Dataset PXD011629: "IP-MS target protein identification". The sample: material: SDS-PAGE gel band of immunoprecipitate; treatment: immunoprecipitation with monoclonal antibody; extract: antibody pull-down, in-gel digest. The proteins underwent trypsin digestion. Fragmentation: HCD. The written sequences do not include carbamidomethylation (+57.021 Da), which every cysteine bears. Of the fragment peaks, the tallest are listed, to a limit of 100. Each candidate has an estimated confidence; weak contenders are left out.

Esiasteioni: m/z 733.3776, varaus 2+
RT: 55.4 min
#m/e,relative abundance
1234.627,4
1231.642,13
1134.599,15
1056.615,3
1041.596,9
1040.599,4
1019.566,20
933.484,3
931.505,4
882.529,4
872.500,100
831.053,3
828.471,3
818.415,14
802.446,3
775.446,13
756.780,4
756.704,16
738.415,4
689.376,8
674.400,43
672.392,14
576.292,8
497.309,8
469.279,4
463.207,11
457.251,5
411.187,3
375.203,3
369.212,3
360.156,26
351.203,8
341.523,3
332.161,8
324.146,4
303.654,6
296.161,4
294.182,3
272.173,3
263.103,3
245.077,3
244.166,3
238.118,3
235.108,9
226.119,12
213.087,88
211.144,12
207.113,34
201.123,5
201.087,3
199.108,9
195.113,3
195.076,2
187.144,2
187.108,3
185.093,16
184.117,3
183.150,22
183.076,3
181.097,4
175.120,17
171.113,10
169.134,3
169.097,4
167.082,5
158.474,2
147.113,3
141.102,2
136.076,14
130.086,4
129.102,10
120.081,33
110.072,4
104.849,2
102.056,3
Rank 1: SFPDFPTPGVVFR, very high
Formula: C71H100N16O18
Theoretical neutral mass: 1464.7402 Da
Precursor mass error: +0.3 ppm
Share of listed intensity explained: 43%
Cleavages seen: 7 of 12
Explained peaks:
120.081  imm. F
175.120  y1+
207.113  a2+
235.108  b2+
296.161  int. PTP
332.161  b3+
360.156  int. FPD
674.400  y6+
775.446  y7+
872.500  y8+
1019.566  y9+
1134.599  y10+
1231.642  y11+